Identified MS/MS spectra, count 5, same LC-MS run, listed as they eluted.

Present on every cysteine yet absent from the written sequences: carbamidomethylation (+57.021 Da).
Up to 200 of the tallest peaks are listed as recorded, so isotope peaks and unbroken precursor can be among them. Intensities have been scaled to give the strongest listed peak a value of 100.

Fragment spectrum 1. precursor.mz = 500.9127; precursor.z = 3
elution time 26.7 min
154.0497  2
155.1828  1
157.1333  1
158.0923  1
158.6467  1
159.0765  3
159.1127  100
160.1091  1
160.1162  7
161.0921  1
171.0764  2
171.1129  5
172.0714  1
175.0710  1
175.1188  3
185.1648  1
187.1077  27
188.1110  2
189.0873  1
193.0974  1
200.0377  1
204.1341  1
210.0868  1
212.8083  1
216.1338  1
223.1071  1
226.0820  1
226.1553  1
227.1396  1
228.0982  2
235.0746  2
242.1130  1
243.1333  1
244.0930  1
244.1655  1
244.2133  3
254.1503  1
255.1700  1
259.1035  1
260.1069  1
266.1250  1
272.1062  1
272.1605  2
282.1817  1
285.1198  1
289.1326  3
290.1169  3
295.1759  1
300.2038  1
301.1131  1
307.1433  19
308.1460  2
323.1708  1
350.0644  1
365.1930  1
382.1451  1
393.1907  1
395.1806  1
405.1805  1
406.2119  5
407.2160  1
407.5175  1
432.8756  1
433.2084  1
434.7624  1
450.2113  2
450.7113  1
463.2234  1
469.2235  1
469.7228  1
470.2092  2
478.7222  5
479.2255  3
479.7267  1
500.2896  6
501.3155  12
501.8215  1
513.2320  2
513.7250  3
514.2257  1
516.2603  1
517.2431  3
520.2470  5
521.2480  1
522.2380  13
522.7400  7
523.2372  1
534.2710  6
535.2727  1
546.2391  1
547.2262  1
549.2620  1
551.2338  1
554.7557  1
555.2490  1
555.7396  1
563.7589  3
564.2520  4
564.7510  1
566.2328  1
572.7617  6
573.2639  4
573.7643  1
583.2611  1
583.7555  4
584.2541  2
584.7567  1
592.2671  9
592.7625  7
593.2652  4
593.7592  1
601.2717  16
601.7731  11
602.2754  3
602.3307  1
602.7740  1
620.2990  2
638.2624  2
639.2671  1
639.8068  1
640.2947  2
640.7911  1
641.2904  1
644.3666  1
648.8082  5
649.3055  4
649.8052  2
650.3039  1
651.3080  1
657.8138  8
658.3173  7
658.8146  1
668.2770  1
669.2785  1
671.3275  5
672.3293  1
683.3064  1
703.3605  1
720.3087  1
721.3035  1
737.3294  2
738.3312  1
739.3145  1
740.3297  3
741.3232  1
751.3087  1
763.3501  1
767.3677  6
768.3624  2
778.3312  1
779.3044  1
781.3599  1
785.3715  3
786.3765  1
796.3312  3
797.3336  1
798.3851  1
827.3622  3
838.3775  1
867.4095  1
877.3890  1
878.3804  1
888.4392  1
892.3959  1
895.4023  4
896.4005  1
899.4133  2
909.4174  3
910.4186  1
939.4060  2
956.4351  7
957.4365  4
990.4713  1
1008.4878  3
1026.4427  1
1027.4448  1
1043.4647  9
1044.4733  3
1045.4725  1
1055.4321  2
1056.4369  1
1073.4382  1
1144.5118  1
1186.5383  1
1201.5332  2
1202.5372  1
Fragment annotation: 159.1127 -> a2, 187.1077 -> b2, 307.1433 -> y2, 601.2717 -> y11++, 522.2380 -> y9++, 601.7731 -> y11++ isotope, 592.2671 -> y11-H2O++, 1043.4647 -> y9, 657.8138 -> y12++, 658.3173 -> y12++ isotope, 160.1162 -> a2 isotope, 956.4351 -> y8, 522.7400 -> y9++ isotope, 572.7617 -> y10++, 534.2710 -> y4, 478.7222 -> y8++, 406.2119 -> y3, 171.1129 -> LG internal, 671.3275 -> y5, 648.8082 -> y12-H2O++, 649.3055 -> y12-H2O++ isotope, 957.4365 -> y8 isotope, 573.2639 -> y10++ isotope, 564.2520 -> y10-NH3++, 159.0765 -> GT internal, 602.2754 -> y11++ 2nd isotope, 1044.4733 -> y9 isotope, 563.7589 -> y10-H2O++, 290.1169 -> y2-NH3, 785.3715 -> y6, 517.2431 -> y4-NH3, 513.7250 -> y9-NH3++, 289.1326 -> y2-H2O, 479.2255 -> y8++ isotope, 308.1460 -> y2 isotope, 899.4133 -> y7, 939.4060 -> y8-NH3, 188.1110 -> b2 isotope, 171.0764 -> TS-H2O internal, 649.8052 -> y12-H2O++ 2nd isotope, 272.1605 -> LGT internal, 513.2320 -> y9-H2O++, 470.2092 -> y8-NH3++, 450.2113 -> y7++, 1201.5332 -> y11, 672.3293 -> y5 isotope, 1045.4725 -> y9 2nd isotope, 658.8146 -> y12++ 2nd isotope, 650.3039 -> y12-H2O++ 3rd isotope, 1026.4427 -> y9-NH3, 516.2603 -> y4-H2O, 161.0921 -> TS-CO internal, 1144.5118 -> y10, 189.0873 -> TS internal, 266.1250 -> HQ internal, 573.7643 -> y10++ 2nd isotope, 514.2257 -> y9-NH3++ isotope, 254.1503 -> LGT-H2O internal, 535.2727 -> y4 isotope, 786.3765 -> y6 isotope, 564.7510 -> y10-NH3++ isotope, 1202.5372 -> y11 isotope, 1027.4448 -> y9-NH3 isotope, 450.7113 -> y7++ isotope, 393.1907 -> y6++, 523.2372 -> y9++ 2nd isotope, 479.7267 -> y8++ 2nd isotope, 260.1069 -> VC internal, 365.1930 -> HQV internal, 172.0714 -> GN internal, 259.1035 -> SGN internal, 407.2160 -> y3 isotope, 602.7740 -> y11++ 3rd isotope, 282.1817 -> b3-H2O
Best hit: SVLGTSGNNHQVCK (0.99)

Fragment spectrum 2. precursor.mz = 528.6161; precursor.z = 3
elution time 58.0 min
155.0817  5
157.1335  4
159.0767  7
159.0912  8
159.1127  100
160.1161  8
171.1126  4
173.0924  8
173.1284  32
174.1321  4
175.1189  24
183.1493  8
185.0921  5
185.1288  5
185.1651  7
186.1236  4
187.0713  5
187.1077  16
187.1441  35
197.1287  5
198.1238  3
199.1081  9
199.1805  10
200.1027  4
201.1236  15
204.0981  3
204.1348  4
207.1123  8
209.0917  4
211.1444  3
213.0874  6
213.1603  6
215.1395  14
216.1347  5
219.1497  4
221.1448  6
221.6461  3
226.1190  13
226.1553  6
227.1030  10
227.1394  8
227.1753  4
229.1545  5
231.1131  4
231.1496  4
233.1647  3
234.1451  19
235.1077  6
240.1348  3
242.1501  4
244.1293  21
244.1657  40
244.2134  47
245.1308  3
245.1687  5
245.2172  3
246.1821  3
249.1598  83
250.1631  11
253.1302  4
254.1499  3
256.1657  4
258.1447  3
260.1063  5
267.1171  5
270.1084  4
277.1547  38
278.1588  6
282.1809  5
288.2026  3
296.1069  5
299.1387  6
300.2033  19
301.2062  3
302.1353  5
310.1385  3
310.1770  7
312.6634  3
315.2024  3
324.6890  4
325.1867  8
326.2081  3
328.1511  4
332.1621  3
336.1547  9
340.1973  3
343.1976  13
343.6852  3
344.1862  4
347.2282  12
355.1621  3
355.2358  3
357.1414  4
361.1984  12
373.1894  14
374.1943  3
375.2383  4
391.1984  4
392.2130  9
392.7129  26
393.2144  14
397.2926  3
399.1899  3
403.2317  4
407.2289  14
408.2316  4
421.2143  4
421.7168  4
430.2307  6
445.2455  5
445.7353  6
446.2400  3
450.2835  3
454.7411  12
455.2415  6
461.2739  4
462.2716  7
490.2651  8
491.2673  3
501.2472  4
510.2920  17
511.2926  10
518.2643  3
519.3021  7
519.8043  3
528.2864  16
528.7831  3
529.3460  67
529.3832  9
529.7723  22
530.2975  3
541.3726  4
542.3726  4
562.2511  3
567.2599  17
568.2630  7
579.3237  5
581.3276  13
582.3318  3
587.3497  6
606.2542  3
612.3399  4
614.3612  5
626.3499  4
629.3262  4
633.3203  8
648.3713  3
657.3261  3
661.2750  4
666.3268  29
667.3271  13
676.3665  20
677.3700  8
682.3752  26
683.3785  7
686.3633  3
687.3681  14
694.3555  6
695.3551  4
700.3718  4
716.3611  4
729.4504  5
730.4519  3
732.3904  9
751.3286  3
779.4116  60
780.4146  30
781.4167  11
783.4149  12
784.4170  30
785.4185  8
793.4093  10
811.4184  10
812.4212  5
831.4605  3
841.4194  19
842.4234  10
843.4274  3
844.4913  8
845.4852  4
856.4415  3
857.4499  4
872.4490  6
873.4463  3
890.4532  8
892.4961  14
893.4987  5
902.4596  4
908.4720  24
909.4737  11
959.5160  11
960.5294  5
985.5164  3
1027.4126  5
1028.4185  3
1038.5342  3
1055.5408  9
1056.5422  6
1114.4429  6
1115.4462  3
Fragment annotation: 159.1127 -> a2, 682.3752 -> y6, 908.4720 -> y8, 676.3665 -> b6, 234.1451 -> y2, 510.2920 -> y4, 187.1077 -> b2, 343.1976 -> VDK internal, 581.3276 -> y5, 347.2282 -> y3, 454.7411 -> y8++, 909.4737 -> y8 isotope, 793.4093 -> y7-H2O, 811.4184 -> y7, 511.2926 -> y4 isotope, 1055.5408 -> y9, 336.1547 -> TAY internal, 160.1161 -> a2 isotope, 677.3700 -> b6 isotope, 490.2651 -> DKVF internal, 890.4532 -> y8-H2O, 683.3785 -> y6 isotope, 430.2307 -> b4, 1056.5422 -> y9 isotope, 445.7353 -> y8-H2O++, 455.2415 -> y8++ isotope, 302.1353 -> b3, 812.4212 -> y7 isotope, 216.1347 -> y2-H2O, 375.2383 -> KVF internal, 902.4596 -> b8, 328.1511 -> PET internal, 582.3318 -> y5 isotope, 446.2400 -> y8-H2O++ isotope, 562.2511 -> PETAY internal, 310.1385 -> PET-H2O internal, 491.2673 -> DKVF internal isotope, 399.1899 -> PETA internal, 648.3713 -> a6
Best hit: SVDKVFPETAYLSK (0.99)
Further peaks fit a co-eluting peptide: YLIVCYPK (2+), giving 244.1657 -> y2, 277.1547 -> b2, 407.2289 -> y3, 567.2599 -> y4, 666.3268 -> y5, 779.4116 -> y6, 892.4961 -> y7

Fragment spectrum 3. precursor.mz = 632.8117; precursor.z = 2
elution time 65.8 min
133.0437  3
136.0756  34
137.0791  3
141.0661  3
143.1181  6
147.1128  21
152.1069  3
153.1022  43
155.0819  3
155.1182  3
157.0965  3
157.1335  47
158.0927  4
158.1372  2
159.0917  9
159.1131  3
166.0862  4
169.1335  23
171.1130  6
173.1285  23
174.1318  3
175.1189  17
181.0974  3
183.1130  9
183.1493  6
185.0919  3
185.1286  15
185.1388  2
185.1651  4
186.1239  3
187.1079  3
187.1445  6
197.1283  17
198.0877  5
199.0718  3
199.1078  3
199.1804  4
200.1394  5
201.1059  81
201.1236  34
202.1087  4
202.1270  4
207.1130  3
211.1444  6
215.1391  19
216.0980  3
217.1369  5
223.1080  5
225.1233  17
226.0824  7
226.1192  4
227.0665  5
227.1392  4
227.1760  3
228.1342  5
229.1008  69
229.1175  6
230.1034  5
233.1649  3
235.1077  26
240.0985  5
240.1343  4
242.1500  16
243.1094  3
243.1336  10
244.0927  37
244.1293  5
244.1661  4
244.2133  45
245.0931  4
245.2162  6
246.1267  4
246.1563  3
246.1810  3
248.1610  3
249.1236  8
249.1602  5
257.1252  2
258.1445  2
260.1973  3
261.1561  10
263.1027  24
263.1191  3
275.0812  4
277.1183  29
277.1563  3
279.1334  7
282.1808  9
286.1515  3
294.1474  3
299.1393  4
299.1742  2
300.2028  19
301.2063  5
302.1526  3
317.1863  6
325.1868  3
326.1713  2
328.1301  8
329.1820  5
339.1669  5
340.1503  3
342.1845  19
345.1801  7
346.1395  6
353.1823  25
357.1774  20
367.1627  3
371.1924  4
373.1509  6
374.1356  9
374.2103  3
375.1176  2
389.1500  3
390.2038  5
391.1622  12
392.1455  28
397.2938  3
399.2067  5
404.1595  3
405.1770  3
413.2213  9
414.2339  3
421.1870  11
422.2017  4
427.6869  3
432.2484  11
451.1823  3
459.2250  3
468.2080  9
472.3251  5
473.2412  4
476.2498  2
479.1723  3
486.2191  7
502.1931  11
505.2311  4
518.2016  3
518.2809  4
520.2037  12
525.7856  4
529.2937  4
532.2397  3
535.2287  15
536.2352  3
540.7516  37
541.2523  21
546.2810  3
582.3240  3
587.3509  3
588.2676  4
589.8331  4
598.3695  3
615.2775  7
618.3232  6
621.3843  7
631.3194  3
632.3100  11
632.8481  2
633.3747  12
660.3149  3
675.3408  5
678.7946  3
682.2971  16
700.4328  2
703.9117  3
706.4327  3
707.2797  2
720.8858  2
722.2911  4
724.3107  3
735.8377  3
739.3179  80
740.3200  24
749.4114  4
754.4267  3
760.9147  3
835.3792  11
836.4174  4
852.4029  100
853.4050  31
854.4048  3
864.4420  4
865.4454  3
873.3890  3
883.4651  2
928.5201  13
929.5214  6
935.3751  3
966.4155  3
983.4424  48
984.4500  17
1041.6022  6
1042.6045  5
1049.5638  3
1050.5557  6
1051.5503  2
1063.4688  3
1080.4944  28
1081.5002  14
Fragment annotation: 852.4029 -> y7, 739.3179 -> y6, 983.4424 -> y8, 157.1335 -> a2, 540.7516 -> y9++, 853.4050 -> y7 isotope, 1080.4944 -> y9, 740.3200 -> y6 isotope, 147.1128 -> y1, 541.2523 -> y9++ isotope, 342.1845 -> LPM internal, 984.4500 -> y8 isotope, 682.2971 -> y5, 535.2287 -> y4, 185.1286 -> b2, 1081.5002 -> y9 isotope, 421.1870 -> y3, 835.3792 -> y7-NH3, 261.1561 -> y2, 282.1808 -> b3, 413.2213 -> b4, 244.1293 -> y2-NH3, 399.2067 -> PMLG internal, 722.2911 -> y6-NH3, 536.2352 -> y4 isotope, 966.4155 -> y8-NH3, 133.0437 -> imm. C(cam), 854.4048 -> y7 2nd isotope, 532.2397 -> y9-NH3++, 518.2016 -> y4-NH3, 404.1595 -> y3-NH3, 1063.4688 -> y9-NH3, 660.3149 -> PMLGFN internal, 479.1723 -> GFNC internal, 302.1526 -> MLG internal, 158.1372 -> a2 isotope
Best hit: ALPMLGFNCNK (0.99)

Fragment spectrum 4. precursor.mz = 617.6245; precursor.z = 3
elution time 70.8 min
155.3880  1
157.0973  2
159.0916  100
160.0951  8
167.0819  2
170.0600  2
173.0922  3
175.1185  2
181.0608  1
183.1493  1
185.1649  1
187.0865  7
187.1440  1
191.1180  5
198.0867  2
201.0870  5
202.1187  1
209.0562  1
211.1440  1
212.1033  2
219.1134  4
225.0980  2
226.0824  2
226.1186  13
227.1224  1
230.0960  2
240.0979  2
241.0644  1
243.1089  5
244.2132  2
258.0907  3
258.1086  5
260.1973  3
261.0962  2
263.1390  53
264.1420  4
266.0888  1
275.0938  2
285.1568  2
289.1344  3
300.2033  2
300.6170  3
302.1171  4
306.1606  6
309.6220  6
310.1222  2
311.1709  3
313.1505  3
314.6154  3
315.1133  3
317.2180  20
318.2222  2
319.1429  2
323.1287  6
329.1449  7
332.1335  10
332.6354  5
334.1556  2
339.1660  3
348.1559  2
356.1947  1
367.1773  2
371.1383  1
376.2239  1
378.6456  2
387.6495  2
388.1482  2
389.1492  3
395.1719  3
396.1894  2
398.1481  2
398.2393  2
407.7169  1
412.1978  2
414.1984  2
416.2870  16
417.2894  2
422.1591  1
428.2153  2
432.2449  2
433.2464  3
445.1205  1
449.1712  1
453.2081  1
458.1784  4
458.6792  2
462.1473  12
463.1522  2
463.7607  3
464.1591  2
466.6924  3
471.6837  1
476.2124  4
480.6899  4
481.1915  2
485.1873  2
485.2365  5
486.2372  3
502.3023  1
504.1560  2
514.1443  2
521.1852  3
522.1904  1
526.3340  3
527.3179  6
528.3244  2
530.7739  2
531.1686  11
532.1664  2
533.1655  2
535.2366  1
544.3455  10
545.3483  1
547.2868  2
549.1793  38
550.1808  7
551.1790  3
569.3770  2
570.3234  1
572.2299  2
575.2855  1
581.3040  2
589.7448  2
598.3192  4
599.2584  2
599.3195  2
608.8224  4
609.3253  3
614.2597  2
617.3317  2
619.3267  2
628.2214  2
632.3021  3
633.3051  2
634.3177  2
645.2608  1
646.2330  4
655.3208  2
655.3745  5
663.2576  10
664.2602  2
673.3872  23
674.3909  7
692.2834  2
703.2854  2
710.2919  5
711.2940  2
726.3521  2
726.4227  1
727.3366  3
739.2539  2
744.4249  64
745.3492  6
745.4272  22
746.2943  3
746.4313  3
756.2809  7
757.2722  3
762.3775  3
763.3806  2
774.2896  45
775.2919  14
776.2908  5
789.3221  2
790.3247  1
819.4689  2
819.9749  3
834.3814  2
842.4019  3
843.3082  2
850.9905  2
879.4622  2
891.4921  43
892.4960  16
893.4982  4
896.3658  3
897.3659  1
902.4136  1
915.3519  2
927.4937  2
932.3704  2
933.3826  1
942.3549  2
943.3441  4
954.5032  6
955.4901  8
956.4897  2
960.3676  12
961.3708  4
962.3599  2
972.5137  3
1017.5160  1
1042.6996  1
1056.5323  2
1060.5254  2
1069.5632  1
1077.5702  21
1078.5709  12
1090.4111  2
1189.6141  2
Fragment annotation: 159.0916 -> imm. W, 744.4249 -> y7, 774.2896 -> b7, 891.4921 -> y8, 549.1793 -> b5, 673.3872 -> y6, 745.4272 -> y7 isotope, 1077.5702 -> y9, 317.2180 -> y3, 416.2870 -> y4, 892.4960 -> y8 isotope, 775.2919 -> b7 isotope, 226.1186 -> PQ internal, 960.3676 -> b8, 462.1473 -> b4, 1078.5709 -> y9 isotope, 531.1686 -> b5-H2O, 544.3455 -> y5, 160.0951 -> imm. W isotope, 329.1449 -> AEQ internal, 674.3909 -> y6 isotope, 756.2809 -> b7-H2O, 550.1808 -> b5 isotope, 306.1606 -> WF-CO internal, 527.3179 -> y5-NH3, 655.3745 -> y6-H2O, 258.1086 -> EQ internal, 191.1180 -> FA-CO internal, 710.2919 -> b7-CH4SO, 201.0870 -> AE internal, 776.2908 -> b7 2nd isotope, 961.3708 -> b8 isotope, 646.2330 -> b6, 943.3441 -> b8-NH3, 219.1134 -> FA internal, 893.4982 -> y8 2nd isotope, 476.2124 -> FAEQ internal, 302.1171 -> PGM[Oxidation] internal, 260.1973 -> y2, 313.1505 -> SPQ internal, 521.1852 -> a5, 315.1133 -> b3, 389.1492 -> PGM[Oxidation]S internal, 896.3658 -> b8-CH4SO, 746.4313 -> y7 2nd isotope, 258.0907 -> b2, 551.1790 -> b5 2nd isotope, 746.2943 -> a7, 173.0922 -> AE-CO internal, 240.0979 -> EQ-H2O internal, 463.1522 -> b4 isotope, 398.1481 -> b4-CH4SO, 711.2940 -> b7-CH4SO isotope, 942.3549 -> b8-H2O, 530.7739 -> y9-NH3++, 285.1568 -> QVG internal, 348.1559 -> FAE internal, 318.2222 -> y3 isotope, 932.3704 -> a8, 528.3244 -> y5-NH3 isotope, 414.1984 -> EQVG internal, 230.0960 -> a2, 334.1556 -> WF internal, 398.2393 -> QVGI internal, 628.2214 -> b6-H2O, 428.2153 -> AEQV internal, 412.1978 -> PQW internal, 614.2597 -> PGM[Oxidation]SPQ internal, 157.0973 -> VG internal, 1090.4111 -> b9-NH3, 417.2894 -> y4 isotope, 545.3483 -> y5 isotope, 897.3659 -> b8-CH4SO isotope, 522.1904 -> a5 isotope, 227.1224 -> PQ internal isotope
Best hit: CPGM[Oxidation]SPQWFAEQVGIK (0.98)

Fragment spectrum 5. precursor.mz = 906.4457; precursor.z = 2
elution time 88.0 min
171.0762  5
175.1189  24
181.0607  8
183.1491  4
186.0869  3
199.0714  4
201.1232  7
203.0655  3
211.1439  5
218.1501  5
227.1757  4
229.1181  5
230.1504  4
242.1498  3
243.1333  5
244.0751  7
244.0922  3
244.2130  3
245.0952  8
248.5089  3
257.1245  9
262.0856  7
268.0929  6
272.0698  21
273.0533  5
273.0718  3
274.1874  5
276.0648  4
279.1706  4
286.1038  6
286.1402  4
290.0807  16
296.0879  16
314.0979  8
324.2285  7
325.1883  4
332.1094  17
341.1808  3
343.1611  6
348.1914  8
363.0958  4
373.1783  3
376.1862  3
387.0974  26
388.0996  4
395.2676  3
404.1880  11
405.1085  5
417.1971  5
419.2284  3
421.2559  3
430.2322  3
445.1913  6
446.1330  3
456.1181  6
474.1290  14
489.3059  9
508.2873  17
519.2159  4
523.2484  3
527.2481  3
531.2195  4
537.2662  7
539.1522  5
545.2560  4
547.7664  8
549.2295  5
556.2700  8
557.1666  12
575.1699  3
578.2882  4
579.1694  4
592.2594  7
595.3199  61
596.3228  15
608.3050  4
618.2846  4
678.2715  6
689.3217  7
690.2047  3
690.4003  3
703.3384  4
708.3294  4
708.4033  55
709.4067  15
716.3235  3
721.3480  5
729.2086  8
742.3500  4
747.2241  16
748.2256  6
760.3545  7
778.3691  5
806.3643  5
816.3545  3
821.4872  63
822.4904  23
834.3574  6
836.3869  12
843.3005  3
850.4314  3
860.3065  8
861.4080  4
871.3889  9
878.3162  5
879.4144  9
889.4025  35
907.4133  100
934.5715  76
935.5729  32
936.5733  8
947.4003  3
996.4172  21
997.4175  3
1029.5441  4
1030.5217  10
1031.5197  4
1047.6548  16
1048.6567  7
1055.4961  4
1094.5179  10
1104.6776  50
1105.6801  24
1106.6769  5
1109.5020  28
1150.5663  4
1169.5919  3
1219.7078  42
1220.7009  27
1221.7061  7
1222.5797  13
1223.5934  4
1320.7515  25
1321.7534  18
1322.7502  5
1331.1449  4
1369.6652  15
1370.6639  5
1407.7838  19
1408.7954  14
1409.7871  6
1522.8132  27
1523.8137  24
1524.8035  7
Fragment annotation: 934.5715 -> y8, 821.4872 -> y7, 595.3199 -> y5, 708.4033 -> y6, 1104.6776 -> y10, 1219.7078 -> y11, 935.5729 -> y8 isotope, 1220.7009 -> y11 isotope, 1522.8132 -> y14, 387.0974 -> b3-H2O, 1320.7515 -> y12, 175.1189 -> y1, 1523.8137 -> y14 isotope, 1105.6801 -> y10 isotope, 822.4904 -> y7 isotope, 272.0698 -> b2-H2O, 1407.7838 -> y13, 1321.7534 -> y12 isotope, 508.2873 -> y4, 290.0807 -> b2, 1047.6548 -> y9, 747.2241 -> b7-H2O, 596.3228 -> y5 isotope, 709.4067 -> y6 isotope, 1408.7954 -> y13 isotope, 474.1290 -> b4-H2O, 860.3065 -> b8-H2O, 936.5733 -> y8 2nd isotope, 1048.6567 -> y9 isotope, 1221.7061 -> y11 2nd isotope, 262.0856 -> a2, 201.1232 -> LS internal, 1409.7871 -> y13 2nd isotope, 748.2256 -> b7-H2O isotope, 1106.6769 -> y10 2nd isotope, 405.1085 -> b3, 878.3162 -> b8, 274.1874 -> y2, 1322.7502 -> y12 2nd isotope, 227.1757 -> LL internal, 276.0648 -> CD internal, 363.0958 -> CDS internal, 388.0996 -> b3-H2O isotope, 286.1402 -> DGL internal, 578.2882 -> y5-NH3, 421.2559 -> y3, 273.0718 -> b2-H2O isotope, 203.0655 -> DS internal, 690.2047 -> b6-H2O
Best hit: ECDSTDGLLLLSSFVR (0.99)

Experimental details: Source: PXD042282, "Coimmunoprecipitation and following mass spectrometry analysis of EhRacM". The sample is from Entamoeba histolytica HM-1:IMSS. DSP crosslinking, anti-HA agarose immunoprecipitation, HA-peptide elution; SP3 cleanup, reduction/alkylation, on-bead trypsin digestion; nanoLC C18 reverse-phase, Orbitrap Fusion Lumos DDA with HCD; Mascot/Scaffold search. Digested with trypsin. Data were collected on Orbitrap Fusion Lumos.